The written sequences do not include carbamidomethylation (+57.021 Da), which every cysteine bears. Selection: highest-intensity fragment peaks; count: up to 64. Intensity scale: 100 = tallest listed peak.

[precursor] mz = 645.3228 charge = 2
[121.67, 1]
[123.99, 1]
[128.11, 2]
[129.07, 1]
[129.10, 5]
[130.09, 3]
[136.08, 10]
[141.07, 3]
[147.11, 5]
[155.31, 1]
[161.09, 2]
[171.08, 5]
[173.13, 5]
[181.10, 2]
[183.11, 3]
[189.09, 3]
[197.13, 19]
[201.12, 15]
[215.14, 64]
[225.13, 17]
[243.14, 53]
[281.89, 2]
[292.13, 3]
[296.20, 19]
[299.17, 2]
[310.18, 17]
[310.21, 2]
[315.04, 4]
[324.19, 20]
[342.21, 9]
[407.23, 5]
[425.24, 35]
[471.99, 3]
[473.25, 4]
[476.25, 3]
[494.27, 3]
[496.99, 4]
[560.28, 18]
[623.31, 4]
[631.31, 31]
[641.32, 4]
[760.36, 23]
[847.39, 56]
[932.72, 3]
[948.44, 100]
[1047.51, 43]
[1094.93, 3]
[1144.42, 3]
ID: ELVTSEASYYK (99%)
PTMs: none
Chemical formula: C58H88N12O21
Intensity explained: 85%
Bonds covered: 9 of 10
Protein match: Ephexin-1 (NGEF, Q8N5V2)
Location: 280-290
Order not fixed by the main ion series: E1-L2
Fragment assignments: 948.44 [y8]; 215.14 [a2]; 847.39 [y7]; 243.14 [b2]; 1047.51 [y9]; 425.24 [b4-H2O]; 631.31 [y5]; 760.36 [y6]; 324.19 [b3-H2O]; 560.28 [y4]; 225.13 [b2-H2O]; 310.18 [y2]; 201.12 [int VT]; 136.08 [immonium Y]; 342.21 [b3]; 147.11 [y1]; 173.13 [int VT-CO]; 171.08 [int TS-H2O]; 129.10 [y1-H2O]; 641.32 [b6-H2O]; 473.25 [y3]; 130.09 [y1-NH3]; 183.11 [int VT-H2O]; 189.09 [int TS]; 161.09 [int TS-CO]

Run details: In terms of species, the sample is from Homo sapiens. The method of fragmentation was HCD.